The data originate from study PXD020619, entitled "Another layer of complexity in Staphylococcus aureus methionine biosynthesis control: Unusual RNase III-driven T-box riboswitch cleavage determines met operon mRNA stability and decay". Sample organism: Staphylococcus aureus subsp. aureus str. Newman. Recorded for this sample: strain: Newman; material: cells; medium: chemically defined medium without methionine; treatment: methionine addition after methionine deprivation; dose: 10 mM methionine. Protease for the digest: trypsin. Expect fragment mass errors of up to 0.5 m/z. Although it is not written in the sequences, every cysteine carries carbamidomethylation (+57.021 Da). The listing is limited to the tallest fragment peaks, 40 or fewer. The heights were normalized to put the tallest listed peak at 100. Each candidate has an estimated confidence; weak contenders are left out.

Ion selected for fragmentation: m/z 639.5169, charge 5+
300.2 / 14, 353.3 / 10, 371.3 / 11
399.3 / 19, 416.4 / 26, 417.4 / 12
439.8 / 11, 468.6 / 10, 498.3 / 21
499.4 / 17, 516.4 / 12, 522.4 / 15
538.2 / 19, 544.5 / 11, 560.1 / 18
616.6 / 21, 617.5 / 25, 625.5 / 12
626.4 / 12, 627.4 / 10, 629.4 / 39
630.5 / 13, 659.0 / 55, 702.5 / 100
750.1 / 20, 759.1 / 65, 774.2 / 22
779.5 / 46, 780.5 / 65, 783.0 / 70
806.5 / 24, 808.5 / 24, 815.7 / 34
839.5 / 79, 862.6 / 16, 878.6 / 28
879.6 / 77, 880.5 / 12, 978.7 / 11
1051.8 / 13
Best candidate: LADCTAQDLNRTELFLVEGDSAGGSAKQAR [tentative]
Observed mass: 3192.548 Da
Assigned peaks: b3 at 300.2, y13²⁺ at 617.5, y8 or y22³⁺ at 774.2, y25³⁺ at 878.6